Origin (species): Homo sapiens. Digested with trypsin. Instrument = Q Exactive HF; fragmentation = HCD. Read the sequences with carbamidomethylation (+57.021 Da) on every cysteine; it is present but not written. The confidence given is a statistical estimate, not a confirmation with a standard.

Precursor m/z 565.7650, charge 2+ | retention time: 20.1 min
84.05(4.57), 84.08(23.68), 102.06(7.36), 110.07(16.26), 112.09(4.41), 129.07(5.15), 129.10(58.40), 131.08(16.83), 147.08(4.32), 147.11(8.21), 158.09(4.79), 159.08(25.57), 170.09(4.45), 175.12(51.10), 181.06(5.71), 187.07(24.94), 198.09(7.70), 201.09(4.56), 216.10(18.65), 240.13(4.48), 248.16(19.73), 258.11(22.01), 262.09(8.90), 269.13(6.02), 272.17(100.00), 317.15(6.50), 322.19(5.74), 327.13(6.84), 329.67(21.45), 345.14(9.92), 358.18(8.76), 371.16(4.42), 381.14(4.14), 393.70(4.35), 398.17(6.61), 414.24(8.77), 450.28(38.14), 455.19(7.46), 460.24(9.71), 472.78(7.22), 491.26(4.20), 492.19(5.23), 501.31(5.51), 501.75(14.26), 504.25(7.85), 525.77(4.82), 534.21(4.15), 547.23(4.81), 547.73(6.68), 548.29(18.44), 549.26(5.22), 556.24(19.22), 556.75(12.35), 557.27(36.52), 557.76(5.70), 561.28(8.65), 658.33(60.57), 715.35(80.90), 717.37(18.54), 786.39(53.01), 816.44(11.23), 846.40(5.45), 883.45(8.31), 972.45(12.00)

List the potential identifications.
SAGEAGPGGSQGR
Probability correct: 0.99

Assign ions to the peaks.
immonium E-18 at 84.05, immonium E at 102.06, immonium R-17 at 112.09, AG internal at 129.07, a2 at 131.08, y1-17 at 158.09, b2 at 159.08, y1 at 175.12, GE internal at 187.07, b3-18 at 198.09, EA internal at 201.09, b3 at 216.10, AGE internal at 258.11, GPGG internal at 269.13, a4 at 317.15, b4-18 at 327.13, y7^2+ at 329.67, b4 at 345.14, y8^2+ at 358.18, y9^2+ at 393.70, b5-18 at 398.17, b6-18 at 455.19, y5 at 504.25, y6 at 561.28, y7 at 658.33, y8 at 715.35, y9 at 786.39, y11 at 972.45